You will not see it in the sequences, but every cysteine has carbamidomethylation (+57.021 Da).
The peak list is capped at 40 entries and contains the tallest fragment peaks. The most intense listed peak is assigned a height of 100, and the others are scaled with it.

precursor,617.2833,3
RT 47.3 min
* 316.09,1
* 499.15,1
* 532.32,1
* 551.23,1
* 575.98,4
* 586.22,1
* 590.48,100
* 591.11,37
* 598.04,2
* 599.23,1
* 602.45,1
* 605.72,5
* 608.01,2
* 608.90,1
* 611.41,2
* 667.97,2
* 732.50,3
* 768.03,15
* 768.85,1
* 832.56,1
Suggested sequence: WEAELASPNDDGFDRK (0.90)
Modifications: none | Monoisotopic mass: 1848.8279 Da | Error: +0.1 ppm | Backbone bonds with an ion: 4 of 15 | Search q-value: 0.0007 | Measured neutral mass: 1848.828 Da
Peak identities:
y_10²⁺	575.98
b_11-H2O²⁺	605.72
y_12²⁺	667.97
y_13²⁺	732.50
y_14²⁺	768.03

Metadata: Only two runs are present: one labelled as a control and one labelled 'PDSSalt', probably a salt treatment or a different sample type. Protein digestion was performed with trypsin. The experiment used CID for fragmentation. Low-resolution MS/MS; allow 0.5 m/z on fragment masses.